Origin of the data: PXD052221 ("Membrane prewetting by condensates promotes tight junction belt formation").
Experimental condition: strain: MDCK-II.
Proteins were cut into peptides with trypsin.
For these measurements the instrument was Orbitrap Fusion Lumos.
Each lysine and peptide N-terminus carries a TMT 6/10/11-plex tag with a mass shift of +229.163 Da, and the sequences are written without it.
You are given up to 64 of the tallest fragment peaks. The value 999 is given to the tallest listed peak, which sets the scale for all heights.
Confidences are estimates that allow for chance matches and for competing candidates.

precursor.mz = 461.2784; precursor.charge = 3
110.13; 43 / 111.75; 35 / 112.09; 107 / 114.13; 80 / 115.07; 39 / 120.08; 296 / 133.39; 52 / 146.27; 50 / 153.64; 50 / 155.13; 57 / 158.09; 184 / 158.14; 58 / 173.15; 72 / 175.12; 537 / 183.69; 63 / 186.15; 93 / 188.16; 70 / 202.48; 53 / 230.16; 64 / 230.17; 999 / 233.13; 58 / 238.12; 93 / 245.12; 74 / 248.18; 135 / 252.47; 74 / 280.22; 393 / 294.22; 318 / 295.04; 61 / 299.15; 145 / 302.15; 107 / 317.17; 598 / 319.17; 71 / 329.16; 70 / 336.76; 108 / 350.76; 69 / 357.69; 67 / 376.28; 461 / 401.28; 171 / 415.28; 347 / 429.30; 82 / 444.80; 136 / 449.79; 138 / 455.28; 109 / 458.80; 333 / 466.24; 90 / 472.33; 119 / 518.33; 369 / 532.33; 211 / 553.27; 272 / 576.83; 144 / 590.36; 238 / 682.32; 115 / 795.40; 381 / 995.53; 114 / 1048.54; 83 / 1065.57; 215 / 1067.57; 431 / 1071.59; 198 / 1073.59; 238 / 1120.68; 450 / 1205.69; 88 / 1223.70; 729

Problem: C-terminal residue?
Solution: Arginine, R.

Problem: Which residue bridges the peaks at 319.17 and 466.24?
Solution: It works out to 147.07, which fits phenylalanine (F) (residue mass 147.07).

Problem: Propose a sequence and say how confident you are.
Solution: KIESFGSR, secure

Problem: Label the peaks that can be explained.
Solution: imm(R-NH3) 112.09, imm(F) 120.08, y1-NH3 158.09, y1 175.12, cleaved tag 230.17, y2-NH3 245.12, b1++ 294.22, y3-NH3 302.15, y3 319.17, b2++ 350.76, b3++ 415.28, b4-H2O++ 449.79, p-H2O+++ 455.28, b4++ 458.80, y4 466.24, b5++ 532.33, y5 553.27, y6 682.32, y7 795.40, b6 1120.68